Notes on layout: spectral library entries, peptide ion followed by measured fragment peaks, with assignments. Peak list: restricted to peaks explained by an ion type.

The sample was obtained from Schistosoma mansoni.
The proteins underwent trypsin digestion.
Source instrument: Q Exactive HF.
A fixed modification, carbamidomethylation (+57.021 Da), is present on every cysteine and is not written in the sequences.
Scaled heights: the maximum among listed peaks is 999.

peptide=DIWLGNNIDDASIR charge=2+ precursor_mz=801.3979
(159.091 700) <imm W>
(175.119 60) <y1>
(201.123 130) <a2>
(229.118 71) <b2>
(272.174 72) <int(IW-CO)>
(300.170 40) <int(IW)>
(375.235 21) <y3>
(415.196 148) <b3>
(446.271 168) <y4>
(528.279 18) <b4>
(561.298 131) <y5>
(676.324 157) <y6>
(789.410 77) <y7>
(886.428 16) <y8-NH3>
(903.447 93) <y8>
(1017.493 137) <y9>
(1057.487 80) <y10-NH3>
(1074.511 999) <y10>
(1170.572 31) <y11-NH3>
(1187.596 409) <y11>
(1373.679 71) <y12>
Certainty: 99%

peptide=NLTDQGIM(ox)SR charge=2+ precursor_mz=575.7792
(84.045 67) <imm Q-NH3>
(86.097 690) <imm L/I>
(88.040 61) <imm D>
(101.071 90) <imm Q>
(175.119 232) <y1>
(200.139 656) <a2>
(228.134 162) <b2>
(579.291 203) <y5>
(643.353 465) <y6-CH4SO>
(707.350 138) <y6>
(758.380 434) <y7-CH4SO>
(822.378 101) <y7>
(859.423 999) <y8-CH4SO>
(923.424 293) <y8>
Certainty: 99%